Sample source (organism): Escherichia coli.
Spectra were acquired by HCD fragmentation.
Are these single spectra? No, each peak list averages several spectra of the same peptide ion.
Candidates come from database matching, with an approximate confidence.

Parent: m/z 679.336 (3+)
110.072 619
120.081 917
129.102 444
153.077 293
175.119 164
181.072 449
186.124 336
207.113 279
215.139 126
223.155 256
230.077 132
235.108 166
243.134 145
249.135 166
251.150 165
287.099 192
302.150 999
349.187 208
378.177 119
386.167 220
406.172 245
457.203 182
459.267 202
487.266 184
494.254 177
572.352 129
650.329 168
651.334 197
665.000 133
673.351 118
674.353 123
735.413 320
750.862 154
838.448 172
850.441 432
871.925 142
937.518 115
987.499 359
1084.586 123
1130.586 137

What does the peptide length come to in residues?
It contains 17 residues.

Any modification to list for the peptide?
Yes (carbamylation on the N-terminus).

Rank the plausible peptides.
[Carbamyl]-HIEINGDNLHDYLGVQR - 0.99

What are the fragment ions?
{"y1 +R": 175.119, "y4 +GVQ": 459.267, "y5 +L": 572.352, "y6 +Y": 735.413, "y7 +D": 850.441, "y8 +H": 987.499, "y8^2+": 494.254, "y13^2+": 750.862, "y15^2+ +EI": 871.925, "b1 +[Carbamyl]-H": 181.072, "b5": 650.329, "a1": 153.077, "internal-NGD": 287.099, "immonium H": 110.072}

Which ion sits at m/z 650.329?
Ion b5 is the peak at m/z 650.329: the first 5 residues (HIEIN), charge 1+.

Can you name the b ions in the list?
b1 and b5.

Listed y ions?
y1, y4, y5, y6, y7, y8, y13 and y15.

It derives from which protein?
Lon protease (lon, P0A9M0), residues 567 to 583.